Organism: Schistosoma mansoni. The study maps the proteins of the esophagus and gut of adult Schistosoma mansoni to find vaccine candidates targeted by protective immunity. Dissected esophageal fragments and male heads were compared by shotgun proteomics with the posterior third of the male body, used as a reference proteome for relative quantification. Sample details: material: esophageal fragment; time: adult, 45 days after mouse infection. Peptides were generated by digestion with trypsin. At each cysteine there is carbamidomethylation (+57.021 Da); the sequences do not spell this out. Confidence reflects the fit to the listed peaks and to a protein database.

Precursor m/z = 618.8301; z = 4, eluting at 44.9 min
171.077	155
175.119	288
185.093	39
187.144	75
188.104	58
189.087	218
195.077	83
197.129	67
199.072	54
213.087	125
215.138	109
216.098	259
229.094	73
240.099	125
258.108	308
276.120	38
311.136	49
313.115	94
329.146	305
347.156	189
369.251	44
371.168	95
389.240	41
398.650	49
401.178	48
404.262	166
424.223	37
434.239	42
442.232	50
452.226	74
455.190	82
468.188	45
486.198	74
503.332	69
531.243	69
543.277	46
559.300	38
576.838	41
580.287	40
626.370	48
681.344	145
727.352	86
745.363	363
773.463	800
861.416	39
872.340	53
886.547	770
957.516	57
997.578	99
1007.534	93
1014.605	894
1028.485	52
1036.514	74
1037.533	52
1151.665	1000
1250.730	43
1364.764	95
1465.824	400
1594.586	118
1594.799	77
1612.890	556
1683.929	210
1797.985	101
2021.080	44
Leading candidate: TSSAITNNAFTNVHQLGVNVTKR
Probability correct: 99%
Alternative assignments: none found
Elemental formula: C105H174N34O35
Bond coverage: 16 of 22
Source protein: Serine/threonine protein phosphatase 2A regulatory subunit (G4V7Y4)
Position in protein: 465-487
Organism: Schistosoma mansoni
Order not fixed by the main ion series: T1-S2, I5-N7, G17-N19, T21-K22
Ions assigned:
171.077	155 b2-H2O
175.119	288 y1
185.093	39 n/a
187.144	75 internal-IT-CO
188.104	58 internal-TN-CO
189.087	218 b2
195.077	83 n/a
197.129	67 internal-IT-H2O
199.072	54 n/a
213.087	125 n/a
215.138	109 internal-IT
216.098	259 internal-TN
229.094	73 internal-NN
240.099	125 n/a
258.108	308 b3-H2O
276.120	38 b3
311.136	49 n/a
313.115	94 n/a
329.146	305 b4-H2O
347.156	189 b4
369.251	44 n/a
371.168	95 n/a
389.240	41 n/a
398.650	49 n/a
401.178	48 internal-TNNA
404.262	166 y3
424.223	37 n/a
434.239	42 n/a
442.232	50 b5-H2O
452.226	74 internal-TNVH
455.190	82 n/a
468.188	45 n/a
486.198	74 n/a
503.332	69 y4
531.243	69 n/a
543.277	46 b6-H2O
559.300	38 n/a
576.838	41 n/a
580.287	40 n/a
626.370	48 n/a
681.344	145 n/a
727.352	86 n/a
745.363	363 n/a
773.463	800 y7
861.416	39 n/a
872.340	53 n/a
886.547	770 y8
957.516	57 n/a
997.578	99 y9-NH3
1007.534	93 n/a
1014.605	894 y9
1028.485	52 n/a
1036.514	74 n/a
1037.533	52 n/a
1151.665	1000 y10
1250.730	43 y11
1364.764	95 y12
1465.824	400 y13
1594.586	118 n/a
1594.799	77 n/a
1612.890	556 y14
1683.929	210 y15
1797.985	101 y16
2021.080	44 n/a